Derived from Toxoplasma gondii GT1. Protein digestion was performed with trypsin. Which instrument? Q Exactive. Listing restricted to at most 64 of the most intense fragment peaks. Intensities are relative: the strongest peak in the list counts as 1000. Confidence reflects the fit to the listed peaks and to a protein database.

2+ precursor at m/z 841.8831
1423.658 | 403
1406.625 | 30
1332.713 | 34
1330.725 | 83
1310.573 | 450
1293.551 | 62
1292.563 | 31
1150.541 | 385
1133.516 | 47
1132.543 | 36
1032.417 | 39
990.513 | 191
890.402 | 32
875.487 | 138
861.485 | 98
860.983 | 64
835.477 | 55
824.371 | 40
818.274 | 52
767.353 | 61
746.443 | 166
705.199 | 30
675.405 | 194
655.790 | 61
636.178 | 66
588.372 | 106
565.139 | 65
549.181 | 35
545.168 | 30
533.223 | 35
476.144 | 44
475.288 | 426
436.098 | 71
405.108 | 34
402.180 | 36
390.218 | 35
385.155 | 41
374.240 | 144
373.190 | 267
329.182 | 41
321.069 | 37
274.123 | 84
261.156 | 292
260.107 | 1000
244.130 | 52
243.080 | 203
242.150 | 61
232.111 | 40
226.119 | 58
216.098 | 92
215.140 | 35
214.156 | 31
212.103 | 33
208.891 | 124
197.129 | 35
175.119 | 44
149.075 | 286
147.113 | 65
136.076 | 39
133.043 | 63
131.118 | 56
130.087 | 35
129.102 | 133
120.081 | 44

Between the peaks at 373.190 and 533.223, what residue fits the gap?
Gap: 160.033 | Match: cysteine (C) with carbamidomethylation | Residue mass: 160.031

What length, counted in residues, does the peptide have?
Peptide length = 14 residues.

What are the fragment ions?
147.113 = y1+; 261.156 = y2+; 374.240 = y3+; 475.288 = y4+; 588.372 = y5+; 675.405 = y6+; 746.443 = y7+; 875.487 = y8+; 990.513 = y9+; 1150.541 = y10+; 1310.573 = y11+; 655.790 = y11++; 1423.658 = y12+; 260.107 = b2+; 373.190 = b3+; 533.223 = b4+; 129.102 = y1-H2O+; 130.087 = y1-NH3+; 244.130 = y2-NH3+; 1133.516 = y10-NH3+; 1292.563 = y11-H2O+; 1293.551 = y11-NH3+; 1406.625 = y12-NH3+; 767.353 = y13-H2O++; 243.080 = b2-NH3+; 232.111 = a2+; 197.129 = internal-IT-H2O; 214.156 = internal-QL-CO; 215.140 = internal-IT; 242.150 = internal-QL; 274.123 = internal-LC(+57.02); 321.069 = internal-C(+57.02)C(+57.02); 329.182 = internal-TLN; 402.180 = internal-QLC(+57.02); 405.108 = internal-C(+57.02)DE; 436.098 = internal-C(+57.02)C(+57.02)D; 476.144 = internal-C(+57.02)DEA; 549.181 = internal-LC(+57.02)C(+57.02)D; 565.139 = internal-C(+57.02)C(+57.02)DE; 133.043 = imm(C(cam))

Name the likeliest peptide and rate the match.
MQLC(+57.02)C(+57.02)DEASITLNK [99%]

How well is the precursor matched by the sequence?
The m/z should be 841.8810 in theory, so the error is +2.5 ppm.

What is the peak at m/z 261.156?
The signal at m/z 261.156 corresponds to y2+, namely the last 2 residues (NK), charge 1+.

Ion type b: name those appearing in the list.
b2, b3 and b4.